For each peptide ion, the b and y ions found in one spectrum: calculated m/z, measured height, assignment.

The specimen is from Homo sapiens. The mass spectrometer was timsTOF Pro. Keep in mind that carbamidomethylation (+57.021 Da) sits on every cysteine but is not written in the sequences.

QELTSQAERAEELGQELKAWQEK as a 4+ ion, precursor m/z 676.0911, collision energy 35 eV
258.108: 81 (b2+)
404.214: 89 (y3+)
472.240: 91 (b4+)
559.272: 48 (b5+)
580.309: 100 (y9++)
590.293: 70 (y4+)
661.330: 46 (y5+)
687.331: 66 (b6+)
789.425: 28 (y6+)
902.509: 39 (y7+)
972.495: 42 (y16++)
1008.013: 75 (y17++)
1031.552: 45 (y8+)
1114.549: 53 (b10+)
1159.611: 55 (y9+)

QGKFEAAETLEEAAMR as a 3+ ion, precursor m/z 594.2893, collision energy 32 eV
306.159: 73 (y2+)
431.209: 78 (b8++)
448.234: 85 (y4+)
577.276: 74 (y5+)
590.293: 53 (b5+)
661.330: 46 (b6+)
706.319: 100 (y6+)
732.367: 64 (b7+)
819.403: 62 (y7+)
861.410: 10 (b8+)
920.451: 71 (y8+)
962.458: 69 (b9+)
1120.530: 50 (y10+)

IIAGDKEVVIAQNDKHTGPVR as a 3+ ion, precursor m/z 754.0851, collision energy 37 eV
227.175: 76 (b2+)
397.735: 58 (y7++)
428.262: 43 (y4+)
470.261: 27 (b5+)
529.309: 60 (y5+)
611.818: 55 (y11++)
666.368: 37 (y6+)
668.360: 60 (y12++)
717.894: 63 (y13++)
794.463: 30 (y7+)
909.490: 7 (y8+)
982.021: 55 (y18++)
1017.540: 100 (y19++)
1038.619: 41 (b10+)
1151.592: 41 (y10+)
1222.629: 38 (y11+)
1466.785: 46 (b14+)

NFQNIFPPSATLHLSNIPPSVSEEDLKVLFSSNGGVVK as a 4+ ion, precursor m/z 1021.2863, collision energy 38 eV
390.177: 92 (b3+)
504.220: 86 (b4+)
617.304: 95 (b5+)
660.367: 43 (y7+)
747.400: 67 (y8+)
764.373: 100 (b6+)
947.994: 99 (b17++)
1094.578: 82 (y21++)
1116.547: 50 (b10+)
1308.200: 80 (y25++)
1424.711: 9 (b26++)

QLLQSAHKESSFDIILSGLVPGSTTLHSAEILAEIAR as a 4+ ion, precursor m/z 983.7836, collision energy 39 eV
736.362: 78 (b13++)
792.904: 79 (b14++)
849.446: 58 (b15++)
883.476: 57 (y17++)
905.989: 70 (b16++)
933.010: 45 (y18++)
949.505: 73 (b17++)
978.015: 57 (b18++)
985.568: 38 (y9+)
989.552: 48 (y19++)
1018.063: 100 (y20++)
1035.558: 53 (b9+)
1061.579: 72 (y21++)
1084.092: 64 (b20++)
1118.121: 27 (y22++)
1231.205: 91 (y24++)
1322.743: 26 (y12+)

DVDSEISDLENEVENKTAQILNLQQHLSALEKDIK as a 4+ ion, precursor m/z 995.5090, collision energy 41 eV
215.103: 9 (b2+)
330.130: 85 (b3+)
546.204: 100 (b5+)
659.288: 47 (b6+)
746.320: 76 (b7+)
932.039: 56 (y16++)
1172.064: 79 (b21++)
1229.085: 9 (b22++)
1674.334: 9 (b30++)

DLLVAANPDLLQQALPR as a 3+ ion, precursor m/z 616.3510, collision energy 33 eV
441.271: 56 (b4+)
456.293: 7 (y4+)
527.306: 84 (y9++)
583.345: 49 (b6+)
632.854: 72 (y11++)
668.373: 97 (y12++)
697.388: 62 (b7+)
712.410: 48 (y6+)
794.441: 100 (b8+)
1022.552: 19 (b10+)
1150.658: 34 (y10+)
1264.701: 52 (y11+)

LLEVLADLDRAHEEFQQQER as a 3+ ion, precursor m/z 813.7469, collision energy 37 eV
356.218: 53 (b3+)
432.220: 36 (y3+)
455.286: 86 (b4+)
568.370: 65 (b5+)
673.875: 22 (b12++)
729.348: 67 (y11++)
802.918: 59 (b14++)
843.403: 42 (y13++)
900.917: 29 (y14++)
936.435: 100 (y15++)
992.977: 48 (y16++)
1004.510: 25 (b17++)
1042.511: 40 (y17++)
1093.491: 24 (y8+)
1107.033: 33 (y18++)
1163.575: 30 (y19++)

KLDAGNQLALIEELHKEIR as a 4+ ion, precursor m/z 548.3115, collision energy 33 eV
288.203: 38 (y2+)
300.161: 79 (b6++)
341.703: 26 (y5++)
357.213: 79 (b3+)
398.245: 89 (y6++)
417.246: 45 (y3+)
428.250: 33 (b4+)
456.251: 52 (b9++)
462.767: 64 (y7++)
485.272: 58 (b5+)
527.288: 100 (y8++)
545.341: 58 (y4+)
569.335: 15 (b11++)
583.830: 70 (y9++)
599.315: 60 (b6+)
640.372: 62 (y10++)
675.891: 44 (y11++)
682.399: 38 (y5+)
727.373: 34 (b7+)
732.433: 80 (y12++)
795.484: 51 (y6+)
840.457: 30 (b8+)
924.526: 82 (y7+)
1053.569: 77 (y8+)
1166.653: 24 (y9+)

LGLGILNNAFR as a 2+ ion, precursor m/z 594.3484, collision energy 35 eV
284.197: 33 (b3+)
341.218: 56 (b4+)
393.224: 36 (y3+)
454.302: 59 (b5+)
621.310: 65 (y5+)
734.394: 58 (y6+)
847.478: 39 (y7+)
866.509: 18 (b9+)
904.500: 49 (y8+)
1017.584: 7 (y9+)
1074.605: 100 (y10+)